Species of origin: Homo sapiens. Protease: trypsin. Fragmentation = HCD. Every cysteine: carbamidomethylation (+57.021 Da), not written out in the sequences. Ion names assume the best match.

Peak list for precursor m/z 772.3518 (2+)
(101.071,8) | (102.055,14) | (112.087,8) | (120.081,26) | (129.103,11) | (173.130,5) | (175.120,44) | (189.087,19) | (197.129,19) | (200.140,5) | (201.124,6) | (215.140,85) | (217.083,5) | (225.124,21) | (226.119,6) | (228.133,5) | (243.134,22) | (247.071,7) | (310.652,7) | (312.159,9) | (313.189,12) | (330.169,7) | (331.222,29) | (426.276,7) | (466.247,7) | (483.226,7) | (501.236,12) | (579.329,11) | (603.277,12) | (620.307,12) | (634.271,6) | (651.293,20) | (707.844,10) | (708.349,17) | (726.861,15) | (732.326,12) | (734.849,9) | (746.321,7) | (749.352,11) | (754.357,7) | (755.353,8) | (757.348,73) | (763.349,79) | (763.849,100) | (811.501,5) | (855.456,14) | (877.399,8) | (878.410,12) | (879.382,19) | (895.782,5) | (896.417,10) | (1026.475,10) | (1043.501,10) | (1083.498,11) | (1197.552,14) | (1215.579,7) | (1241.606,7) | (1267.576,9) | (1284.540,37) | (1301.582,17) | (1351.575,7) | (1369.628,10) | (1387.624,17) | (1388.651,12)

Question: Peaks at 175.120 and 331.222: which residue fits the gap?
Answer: The separation is 156.102, consistent with arginine (R) at residue mass 156.101.

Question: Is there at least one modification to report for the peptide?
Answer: Yes. Modification(s): acetylation on the N-terminus.

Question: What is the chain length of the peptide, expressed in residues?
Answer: 12 amino acid residues.

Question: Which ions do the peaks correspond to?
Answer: 175.120 = y1 +R, 331.222 = y2 +R, 620.307 = y4 +CE, 749.352 = y5 +E, 896.417 = y6 +F, 1043.501 = y7 +F, 1301.582 = y10 +SNG, 651.293 = y10 2+, 707.844 = y11 2+ +I, 243.134 = b2 +(ac)-SI, 330.169 = b3 +S, 501.236 = b5 +NG, 603.277 = y4-NH3, 732.326 = y5-NH3, 878.410 = y6-H2O, 879.382 = y6-NH3, 1026.475 = y7-NH3, 1083.498 = y8-NH3, 1284.540 = y10-NH3, 225.124 = b2-H2O, 312.159 = b3-H2O, 483.226 = b5-H2O, 1351.575 = b11-H2O, 102.055 = a1, 215.140 = a2, 763.349 = parent-H2O 2+, 763.849 = parent-NH3 2+, 173.130 = internal IS-CO, 201.124 = internal IS, 112.087 = R-NH3 immonium, 120.081 = F immonium

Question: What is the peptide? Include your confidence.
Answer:
1) (ac)-SISNGFFECERR | 0.99

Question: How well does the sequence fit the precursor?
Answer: Error +0.3 ppm vs. calculated m/z 772.3515.

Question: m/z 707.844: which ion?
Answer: Ion y11 2+ is the peak at m/z 707.844: the last 11 residues (ISNGFFECERR), charge 2+.

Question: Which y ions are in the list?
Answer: y1, y2, y4, y5, y6, y7, y10 and y11.